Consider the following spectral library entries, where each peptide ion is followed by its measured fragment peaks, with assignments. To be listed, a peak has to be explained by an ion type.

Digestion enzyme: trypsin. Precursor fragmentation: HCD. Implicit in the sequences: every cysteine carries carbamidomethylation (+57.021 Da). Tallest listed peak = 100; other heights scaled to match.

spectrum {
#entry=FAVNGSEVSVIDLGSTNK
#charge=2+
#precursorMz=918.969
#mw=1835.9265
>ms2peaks
'147.113','3' y1
'172.072','3' int(NG)
'186.124','3' int(VN-CO)
'191.117','26' a2
'214.118','11' int(VN)
'219.113','74' b2
'261.156','12' y2
'271.140','4' int(VNG)
'318.182','13' b3
'362.203','16' y3
'449.235','17' y4
'489.240','3' b5
'506.255','44' y5
'559.254','11' b6-NH3
'619.341','44' y6
'687.315','4' b7-H2O
'688.296','6' b7-NH3
'716.352','4' y7-H2O
'734.368','49' y7
'804.383','4' b8
'847.451','43' y8
'946.525','27' y9
'1033.551','100' y10
'1132.622','40' y11
'1261.655','28' y12
'1405.714','32' y14
'1502.718','6' y15-NH3
'1519.760','30' y15
'1520.751','34' y15+i
}
Estimated confidence: 0.99

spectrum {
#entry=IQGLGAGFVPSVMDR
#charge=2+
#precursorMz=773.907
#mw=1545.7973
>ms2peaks
'143.117','2' int(GL-CO)
'171.113','2' int(GL)
'175.119','24' y1
'186.087','11' int(QG)
'197.129','2' int(VP)
'214.155','4' a2
'225.123','10' b2-NH3
'228.134','6' int(GLG)
'242.150','40' b2
'271.177','5' a3
'282.144','9' b3-NH3
'290.147','2' y2
'299.171','68' b3
'356.194','4' int(QGLG)
'384.260','12' a4
'401.217','4' int(GFVP)
'412.257','4' b4
'421.188','6' y3
'467.227','7' y8-NH3²⁺
'530.231','4' int(PSVMD)
'607.287','4' y5
'686.327','4' y6-H2O
'687.312','11' y6-NH3
'704.339','100' y6
'708.360','7' y14-H2O²⁺
'803.408','32' y7
'825.465','2' b9-H2O
'950.476','20' y8
'1007.495','70' y9
'1078.534','25' y10
'1135.555','97' y11
'1248.636','15' y12
'1305.661','76' y13
'1416.684','4' y14-NH3
}
Estimated confidence: 0.99

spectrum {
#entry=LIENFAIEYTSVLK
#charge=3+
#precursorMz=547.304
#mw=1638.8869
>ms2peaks
'147.113','23' y1
'199.180','51' a2
'215.139','14' y4-NH3²⁺
'226.082','10' int(EN-H2O)
'227.175','25' b2
'234.123','7' int(NF-CO)
'237.122','8' int(YT-CO)
'243.134','27' int(IE)
'244.093','24' int(EN)
'247.108','17' int(YT-H2O)
'260.197','48' y2
'262.119','15' int(NF)
'265.118','18' int(YT)
'270.144','16' int(TSV-H2O)
'288.155','9' int(TSV)
'293.114','7' int(EY)
'332.197','8' int(FAI)
'333.155','20' int(NFA)
'356.217','13' b3
'357.176','14' int(IEN)
'359.264','18' y3
'373.150','18' int(ENF-H2O)
'391.161','24' int(ENF)
'446.239','9' int(NFAI)
'446.295','37' y4
'462.198','16' int(ENFA)
'470.261','29' b4
'504.245','16' int(IENF)
'589.336','14' a5
'600.306','13' b5-NH3
'617.329','51' b5
'660.372','8' a6
'671.338','18' b6-NH3
'688.366','22' b6
'692.397','7' y6-H2O
'710.408','94' y6
'821.439','22' y7-H2O
'839.450','100' y7
'952.535','45' y8
}
Estimated confidence: 0.99

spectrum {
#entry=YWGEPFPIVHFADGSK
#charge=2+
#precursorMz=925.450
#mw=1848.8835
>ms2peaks
'147.112','10' y1
'159.092','9' imm. W
'217.134','17' int(PF-CO)
'245.128','19' int(PF)
'291.167','8' y3
'310.211','9' int(PIV)
'322.155','55' a2
'350.150','51' b2
'373.151','9' int(WGE)
'407.171','34' b3
'477.232','7' y5
'508.220','10' a4
'535.785','24' y10²⁺
'536.214','17' b4
'624.298','20' y6
'657.846','7' y12²⁺
'691.388','16' int(PFPIVH)
'761.354','53' y7
'860.430','26' y8
'916.443','6' precursor-H2O²⁺
'1070.566','77' y10
'1314.685','100' y12
'1500.741','38' y14
}
Estimated confidence: 0.99

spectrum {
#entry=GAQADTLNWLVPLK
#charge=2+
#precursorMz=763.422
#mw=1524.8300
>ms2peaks
'147.113','20' y1
'159.091','6' imm. W
'172.108','3' int(AQ-CO)
'183.149','13' int(PL-CO)
'197.128','2' int(VP)
'200.103','19' int(AQ)
'200.139','9' int(LN-CO)
'211.144','11' int(PL)
'215.139','7' int(TL)
'228.134','7' int(LN)
'257.124','21' b3
'260.197','9' y2
'301.129','7' int(NW)
'315.130','5' int(QAD)
'328.160','7' b4
'357.249','100' y3
'414.213','9' int(LNW)
'456.317','20' y4
'569.404','7' y5
'869.531','8' y7
'940.422','5' b9-NH3
'982.614','3' y8
'1083.661','9' y9
'1169.582','5' b11
'1198.681','12' y10
'1269.712','14' y11
}
Estimated confidence: 0.99

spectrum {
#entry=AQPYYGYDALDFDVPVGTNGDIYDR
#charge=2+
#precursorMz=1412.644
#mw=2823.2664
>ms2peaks
'175.119','11' y1
'183.076','2' b2-NH3
'200.102','12' b2
'233.128','16' int(PY-CO)
'261.123','18' int(PY)
'273.118','1' y2-NH3
'290.149','2' y2
'297.156','2' b3
'407.158','2' int(GYDA)
'424.186','13' int(PYY)
'453.214','7' y3
'481.209','8' int(PYYG)
'566.297','18' y4
'644.270','6' int(PYYGY)
'680.307','3' b6
'738.343','2' y6
'759.302','15' int(PYYGYD)
'852.387','6' y7
'953.441','2' y8
'1010.449','18' y9
'1109.532','2' y10
'1142.528','2' b10
'1188.577','6' y11-H2O
'1189.551','9' y11-NH3
'1206.575','100' y11
'1305.649','26' y12
'1420.652','11' y13
'1567.734','12' y14
'1568.741','17' y14+i
'1682.773','15' y15
'1795.841','8' y16
'1866.873','11' y17
'1981.931','8' y18
'2201.987','9' y20
'2202.996','14' y20+i
}
Estimated confidence: 0.99